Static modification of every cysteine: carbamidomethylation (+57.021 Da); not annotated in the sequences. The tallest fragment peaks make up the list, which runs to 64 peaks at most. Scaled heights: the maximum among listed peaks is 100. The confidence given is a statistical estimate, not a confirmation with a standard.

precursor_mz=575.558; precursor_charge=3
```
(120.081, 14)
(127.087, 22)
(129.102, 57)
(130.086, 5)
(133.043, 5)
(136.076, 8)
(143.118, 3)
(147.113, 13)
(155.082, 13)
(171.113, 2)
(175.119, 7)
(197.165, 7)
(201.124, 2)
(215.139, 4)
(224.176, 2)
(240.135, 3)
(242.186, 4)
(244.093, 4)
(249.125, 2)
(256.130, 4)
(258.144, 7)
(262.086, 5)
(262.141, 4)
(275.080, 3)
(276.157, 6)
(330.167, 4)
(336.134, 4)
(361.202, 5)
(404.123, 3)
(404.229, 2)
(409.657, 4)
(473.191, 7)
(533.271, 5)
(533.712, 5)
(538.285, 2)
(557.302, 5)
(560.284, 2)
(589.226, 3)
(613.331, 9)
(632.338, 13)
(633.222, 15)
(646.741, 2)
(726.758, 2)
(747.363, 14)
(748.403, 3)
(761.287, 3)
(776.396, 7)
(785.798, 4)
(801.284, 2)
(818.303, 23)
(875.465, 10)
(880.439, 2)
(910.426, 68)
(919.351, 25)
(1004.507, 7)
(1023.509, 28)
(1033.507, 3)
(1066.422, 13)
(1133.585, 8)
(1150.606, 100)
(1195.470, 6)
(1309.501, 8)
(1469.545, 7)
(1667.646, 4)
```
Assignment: GPTCNEFTGQ[Deamidated]CHCR 0.35; alternatively GPTCNEFTGQCHCR[Deamidated] 0.25
Neutral mass: 1723.652 Da
Assignments (top candidate): 120.081 is immonium F | 127.087 is a2 | 133.043 is immonium C(cam) | 155.082 is b2 | 175.119 is y1 | 256.130 is b3 | 404.123 is CNE internal | 409.657 is y6^2 | 533.712 is y8^2 | 589.226 is y9-H2O^2 | 646.741 is y10-NH3^2 | 726.758 is y11-NH3^2 | 761.287 is y5 | 785.798 is y12^2 | 801.284 is y6-NH3 | 818.303 is y6 | 919.351 is y7 | 1066.422 is y8 | 1195.470 is y9 | 1309.501 is y10 | 1469.545 is y11 | 1667.646 is y13

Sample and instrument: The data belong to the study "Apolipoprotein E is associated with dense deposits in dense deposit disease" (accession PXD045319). Taxon: Homo sapiens. Sample conditions: material: laser-microdissected glomeruli (FFPE kidney biopsy). Protease: trypsin.